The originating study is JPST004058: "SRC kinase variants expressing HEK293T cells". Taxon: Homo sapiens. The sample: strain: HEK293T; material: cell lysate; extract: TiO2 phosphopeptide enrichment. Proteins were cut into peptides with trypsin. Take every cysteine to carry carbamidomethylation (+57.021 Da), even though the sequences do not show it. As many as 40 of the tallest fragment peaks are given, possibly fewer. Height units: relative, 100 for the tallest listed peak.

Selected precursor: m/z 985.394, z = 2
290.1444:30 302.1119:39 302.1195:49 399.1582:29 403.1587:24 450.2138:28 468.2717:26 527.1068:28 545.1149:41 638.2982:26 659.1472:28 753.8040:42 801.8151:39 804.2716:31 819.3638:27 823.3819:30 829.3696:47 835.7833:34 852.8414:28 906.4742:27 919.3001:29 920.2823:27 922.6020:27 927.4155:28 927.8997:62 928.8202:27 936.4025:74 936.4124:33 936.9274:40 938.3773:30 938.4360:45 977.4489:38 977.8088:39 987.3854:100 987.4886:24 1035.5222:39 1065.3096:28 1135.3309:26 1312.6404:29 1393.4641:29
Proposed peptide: GVIQHTGAAAEEFNDDT(ph)D
Confidence: moderate, 75%
Neutral mass: 1968.773 Da
Fragment assignments: 545.1149 [y4+], 659.1472 [y5+], 1135.3309 [y9+], 906.4742 [b10+], 1035.5222 [b11+], 527.1068 [y4-H2O+], 801.8151 [y15-H3PO4++], 819.3638 [b16-H2O++], 936.4025 [prec-H3PO4++]